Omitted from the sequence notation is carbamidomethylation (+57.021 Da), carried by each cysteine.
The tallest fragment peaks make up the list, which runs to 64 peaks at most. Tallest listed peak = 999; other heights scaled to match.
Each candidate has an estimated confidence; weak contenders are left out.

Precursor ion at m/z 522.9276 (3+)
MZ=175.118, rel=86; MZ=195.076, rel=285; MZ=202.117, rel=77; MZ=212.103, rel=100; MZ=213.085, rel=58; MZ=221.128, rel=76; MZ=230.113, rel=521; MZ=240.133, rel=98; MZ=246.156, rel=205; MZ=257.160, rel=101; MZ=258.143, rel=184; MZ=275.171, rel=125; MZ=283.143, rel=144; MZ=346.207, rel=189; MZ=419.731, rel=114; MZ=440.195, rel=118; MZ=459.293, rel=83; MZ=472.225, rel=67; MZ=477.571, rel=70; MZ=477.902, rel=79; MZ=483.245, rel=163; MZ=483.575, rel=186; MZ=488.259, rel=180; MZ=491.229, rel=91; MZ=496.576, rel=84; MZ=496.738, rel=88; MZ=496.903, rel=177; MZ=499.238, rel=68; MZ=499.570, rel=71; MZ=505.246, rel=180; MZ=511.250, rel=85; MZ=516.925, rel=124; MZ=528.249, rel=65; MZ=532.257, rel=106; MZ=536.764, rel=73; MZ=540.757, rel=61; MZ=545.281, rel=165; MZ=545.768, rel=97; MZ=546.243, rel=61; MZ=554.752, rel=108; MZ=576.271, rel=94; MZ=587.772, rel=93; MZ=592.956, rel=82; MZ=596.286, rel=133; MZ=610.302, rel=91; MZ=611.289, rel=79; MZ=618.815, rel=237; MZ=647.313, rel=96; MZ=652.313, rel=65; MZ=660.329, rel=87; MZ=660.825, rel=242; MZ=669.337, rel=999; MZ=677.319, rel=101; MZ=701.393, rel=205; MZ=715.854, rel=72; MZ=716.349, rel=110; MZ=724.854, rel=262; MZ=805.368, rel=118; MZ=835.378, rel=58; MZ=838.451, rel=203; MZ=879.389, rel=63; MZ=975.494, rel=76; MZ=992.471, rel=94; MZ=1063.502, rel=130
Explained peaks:
275.171: y2 +QK
346.207: y3 +A
459.293: y4 +L
701.393: y6 +NQ
838.451: y7 +H
419.731: y7 2+
488.259: y8 2+ +H
545.281: y9 2+ +N
618.815: y10 2+ +F
669.337: y11 2+ +T
230.113: b2 +TQ
554.752: b9 2+
611.289: b10 2+ +L
257.160: y2-H2O
258.143: y2-NH3
536.764: y9-NH3 2+
610.302: y10-NH3 2+
660.329: y11-H2O 2+
660.825: y11-NH3 2+
724.854: y12-NH3 2+
212.103: b2-H2O
213.085: b2-NH3
202.117: a2
516.925: parent-H2O 3+
Putative IDs:
1. TQTFNHHNQLAQK | firm
Mods: none | Elemental formula: C67H103N23O21 | Precursor mass error: -5.7 ppm | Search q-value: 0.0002 | Cleavage: one end was not made by the enzyme | Residues whose order the peaks leave open: T1-Q2, N8-Q9, Q12-K13

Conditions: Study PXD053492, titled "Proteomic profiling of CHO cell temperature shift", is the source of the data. Sample: Cricetulus griseus. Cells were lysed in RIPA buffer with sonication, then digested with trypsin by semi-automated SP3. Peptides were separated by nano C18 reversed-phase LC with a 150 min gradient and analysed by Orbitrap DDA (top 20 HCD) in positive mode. Sample conditions: strain: CHO-K1 (monoclonal antibody producing); material: cells; medium: SFM-II; treatment: 37 °C (no shift). Proteins were subjected to digestion with trypsin. The instrument in this experiment was Orbitrap Eclipse; ions were fragmented by HCD.